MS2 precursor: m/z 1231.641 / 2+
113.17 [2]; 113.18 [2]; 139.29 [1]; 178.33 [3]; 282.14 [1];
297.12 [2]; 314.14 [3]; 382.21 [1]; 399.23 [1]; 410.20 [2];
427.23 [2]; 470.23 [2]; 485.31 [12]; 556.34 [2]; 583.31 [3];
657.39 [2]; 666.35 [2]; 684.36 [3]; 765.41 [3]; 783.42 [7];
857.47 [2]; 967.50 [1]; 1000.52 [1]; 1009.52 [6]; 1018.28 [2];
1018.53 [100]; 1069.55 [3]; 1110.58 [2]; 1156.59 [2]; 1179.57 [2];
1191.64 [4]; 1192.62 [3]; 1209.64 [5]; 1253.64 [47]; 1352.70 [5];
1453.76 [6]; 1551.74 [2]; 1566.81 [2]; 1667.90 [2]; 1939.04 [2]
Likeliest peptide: ALNGAPPSSTLTVPSPDEATAPQLK - near certain, 99%
Modifications: none; Monoisotopic mass: 2461.2700 Da; Cleavages seen: 11 of 24; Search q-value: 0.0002
Identified fragments: 1018.53 [y20++] | 1253.64 [y12] | 485.31 [y4] | 1453.76 [y14] | 1009.52 [b11] | 1209.64 [b13] | 1352.70 [y13] | 1191.64 [b13-H2O] | 1069.55 [y10] | 583.31 [internal-PPSSTL] | 1192.62 [b13-NH3] | 1110.58 [b12] | 1156.59 [y11] | 1667.90 [y16] | 410.20 [b5-NH3] | 427.23 [b5] | 556.34 [y5] | 470.23 [internal-PPSST] | 657.39 [y6] | 857.47 [y8] | 399.23 [a5] | 282.14 [b3-NH3]

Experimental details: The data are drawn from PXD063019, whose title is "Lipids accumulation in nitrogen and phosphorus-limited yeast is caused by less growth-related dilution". The study covers Yarrowia lipolytica and Rhodotorula toruloides. Sample details: strain: IFO0880; material: cells; method: label-free data-dependent acquisition, Orbitrap Fusion Lumos. enzyme=trypsin. Fragmentation was done with HCD.